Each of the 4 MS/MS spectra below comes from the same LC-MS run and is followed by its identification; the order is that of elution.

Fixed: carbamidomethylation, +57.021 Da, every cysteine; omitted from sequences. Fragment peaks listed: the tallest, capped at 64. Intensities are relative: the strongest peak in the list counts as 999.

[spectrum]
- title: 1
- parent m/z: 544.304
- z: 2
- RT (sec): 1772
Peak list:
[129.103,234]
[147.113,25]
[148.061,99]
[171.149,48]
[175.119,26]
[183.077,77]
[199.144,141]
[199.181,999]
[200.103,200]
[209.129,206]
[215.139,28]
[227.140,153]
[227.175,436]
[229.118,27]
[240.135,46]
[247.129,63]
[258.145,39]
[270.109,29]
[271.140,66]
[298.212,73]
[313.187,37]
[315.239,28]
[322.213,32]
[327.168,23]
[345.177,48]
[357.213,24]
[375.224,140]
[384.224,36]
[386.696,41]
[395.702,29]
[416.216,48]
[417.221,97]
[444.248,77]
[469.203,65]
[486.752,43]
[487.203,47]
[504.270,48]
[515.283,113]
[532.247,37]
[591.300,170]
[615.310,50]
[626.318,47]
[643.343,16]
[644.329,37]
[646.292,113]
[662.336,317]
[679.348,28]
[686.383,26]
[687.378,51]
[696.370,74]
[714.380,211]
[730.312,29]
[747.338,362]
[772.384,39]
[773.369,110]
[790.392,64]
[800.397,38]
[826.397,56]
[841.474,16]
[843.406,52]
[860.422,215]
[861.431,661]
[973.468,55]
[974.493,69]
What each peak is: 148.061 is y1 +E | 247.129 is y2 +V | 375.224 is y3 +K | 504.270 is y4 +E | 591.300 is y5 +S | 662.336 is y6 +A | 790.392 is y7 +Q | 395.702 is y7 2+ | 861.431 is y8 +A | 227.175 is b2 +LI | 298.212 is b3 +A | 841.474 is b8 | 229.118 is y2-H2O | 357.213 is y3-H2O | 644.329 is y6-H2O | 772.384 is y7-H2O | 773.369 is y7-NH3 | 386.696 is y7-H2O 2+ | 199.181 is a2 | 200.103 is int(AQ) | 240.135 is int(EK-H2O) | 258.145 is int(EK) | 271.140 is int(AQA) | 313.187 is int(IAQ) | 327.168 is int(SEK-H2O) | 345.177 is int(SEK) | 384.224 is int(IAQA) | 416.216 is int(ASEK) | 444.248 is int(SEKV)
Rank 1: LIAQASEKVE
Confidence: 0.99
Other contenders: -
Theoretical neutral mass: 1086.5921 Da; Matched intensity: 58%; Taxon: Homo sapiens

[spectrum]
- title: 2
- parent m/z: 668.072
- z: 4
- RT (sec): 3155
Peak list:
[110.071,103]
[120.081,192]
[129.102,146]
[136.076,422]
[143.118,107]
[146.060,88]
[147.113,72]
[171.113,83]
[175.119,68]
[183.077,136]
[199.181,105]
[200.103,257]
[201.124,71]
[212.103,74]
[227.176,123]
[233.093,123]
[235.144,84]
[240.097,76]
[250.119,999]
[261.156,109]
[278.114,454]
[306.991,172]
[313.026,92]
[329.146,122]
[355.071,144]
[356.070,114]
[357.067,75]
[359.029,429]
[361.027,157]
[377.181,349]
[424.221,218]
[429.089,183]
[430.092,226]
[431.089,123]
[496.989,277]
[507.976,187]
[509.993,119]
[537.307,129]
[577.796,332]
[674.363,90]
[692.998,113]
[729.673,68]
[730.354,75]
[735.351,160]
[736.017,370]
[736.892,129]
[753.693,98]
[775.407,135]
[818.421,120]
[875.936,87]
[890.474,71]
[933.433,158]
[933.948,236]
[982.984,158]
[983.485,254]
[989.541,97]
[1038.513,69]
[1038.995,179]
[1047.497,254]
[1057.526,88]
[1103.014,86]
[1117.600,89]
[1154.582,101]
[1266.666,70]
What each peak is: 147.113 is y1 +K | 261.156 is y2 +N | 424.221 is y3 +Y | 537.307 is y4 +I | 674.363 is y5 +H | 775.407 is y6 +T | 989.541 is y8 +TL | 1117.600 is y9 +Q | 736.892 is y12 2+ +HAF | 818.421 is y13 2+ +Y | 875.936 is y14 2+ +D | 933.433 is y15 2+ +D | 982.984 is y16 2+ +V | 1047.497 is y17 2+ +E | 278.114 is b2 +NY | 377.181 is b3 +V | 129.102 is y1-H2O | 1038.513 is y17-H2O 2+ | 1038.995 is y17-NH3 2+ | 1103.014 is y18-NH3 2+ | 250.119 is a2 | 143.118 is int(VA-CO) | 171.113 is int(VA) | 200.103 is int(AQ) | 329.146 is int(AQE) | 110.071 is H immonium | 120.081 is F immonium | 136.076 is Y immonium | 983.485 is y16 2+ isotope
Rank 1: NYVAQEVDDYHAFQTLTHIYNK
Confidence: 0.99
Other contenders: -
Theoretical neutral mass: 2668.2558 Da; Matched intensity: 53%; Taxon: Homo sapiens

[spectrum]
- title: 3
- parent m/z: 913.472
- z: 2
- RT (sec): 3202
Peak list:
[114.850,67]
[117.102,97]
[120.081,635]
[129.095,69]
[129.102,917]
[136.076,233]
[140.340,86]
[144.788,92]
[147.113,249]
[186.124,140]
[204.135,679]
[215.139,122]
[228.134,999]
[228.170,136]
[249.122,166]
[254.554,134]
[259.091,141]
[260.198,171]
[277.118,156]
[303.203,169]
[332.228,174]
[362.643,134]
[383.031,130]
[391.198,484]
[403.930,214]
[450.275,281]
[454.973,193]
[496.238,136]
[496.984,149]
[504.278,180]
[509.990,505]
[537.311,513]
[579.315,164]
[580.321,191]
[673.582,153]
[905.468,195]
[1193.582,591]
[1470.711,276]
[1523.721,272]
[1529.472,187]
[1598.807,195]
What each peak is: 147.113 is y1 +K | 204.135 is y2 +G | 303.203 is y3 +V | 450.275 is y4 +F | 579.315 is y5 +E | 228.170 is b2 +KV | 129.102 is y1-H2O | 186.124 is y2-H2O | 391.198 is int(VQY) | 120.081 is F immonium | 136.076 is Y immonium | 580.321 is y5 isotope
Rank 1: KVQYLEQEVEEFVGK picked at isotope +1
Confidence: 0.90
Other contenders: -
Theoretical neutral mass: 1823.9305 Da; Matched intensity: 40%; Taxon: Homo sapiens

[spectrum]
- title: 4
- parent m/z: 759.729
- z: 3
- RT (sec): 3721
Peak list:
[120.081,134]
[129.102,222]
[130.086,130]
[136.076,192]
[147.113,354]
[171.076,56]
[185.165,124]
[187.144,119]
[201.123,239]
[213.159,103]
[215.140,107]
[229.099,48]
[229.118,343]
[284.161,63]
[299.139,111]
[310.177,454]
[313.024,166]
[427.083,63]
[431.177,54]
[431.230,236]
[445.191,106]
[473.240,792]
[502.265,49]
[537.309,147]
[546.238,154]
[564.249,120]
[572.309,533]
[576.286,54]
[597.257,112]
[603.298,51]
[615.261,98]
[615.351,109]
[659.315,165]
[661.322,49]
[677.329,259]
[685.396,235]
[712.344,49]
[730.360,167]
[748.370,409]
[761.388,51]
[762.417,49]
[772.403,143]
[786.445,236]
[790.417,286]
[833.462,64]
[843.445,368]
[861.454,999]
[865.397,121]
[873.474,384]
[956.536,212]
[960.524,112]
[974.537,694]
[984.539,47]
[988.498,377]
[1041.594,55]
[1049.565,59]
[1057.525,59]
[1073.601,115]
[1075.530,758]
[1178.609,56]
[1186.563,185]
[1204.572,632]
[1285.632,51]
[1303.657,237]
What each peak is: 147.113 is y1 +K | 310.177 is y2 +Y | 473.240 is y3 +Y | 572.309 is y4 +V | 685.396 is y5 +I | 786.445 is y6 +T | 873.474 is y7 +S | 988.498 is y8 +D | 1075.530 is y9 +S | 1204.572 is y10 +E | 1303.657 is y11 +V | 576.286 is b5 | 677.329 is b6 +T | 790.417 is b7 +L | 861.454 is b8 +A | 974.537 is b9 +I | 1073.601 is b10 +V | 129.102 is y1-H2O | 130.086 is y1-NH3 | 1057.525 is y9-H2O | 1186.563 is y10-H2O | 1285.632 is y11-H2O | 659.315 is b6-H2O | 772.403 is b7-H2O | 843.445 is b8-H2O | 956.536 is b9-H2O | 762.417 is a7 | 833.462 is a8 | 185.165 is int(IV-CO) | 187.144 is int(TL-CO) | 201.123 is int(VE-CO) | 213.159 is int(IV) | 215.140 is int(TL) | 229.099 is int(PM) | 229.118 is int(VE) | 431.177 is int(VESD) | 564.249 is int(PMSFT) | 120.081 is F immonium | 136.076 is Y immonium
Rank 1: LPMSFTLAIVESDSTIVYYK
Confidence: 0.99
Other contenders: -
Theoretical neutral mass: 2276.1650 Da; Matched intensity: 80%; Taxon: Homo sapiens

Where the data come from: The biological material was derived from Homo sapiens. MS/MS fragmentation: HCD.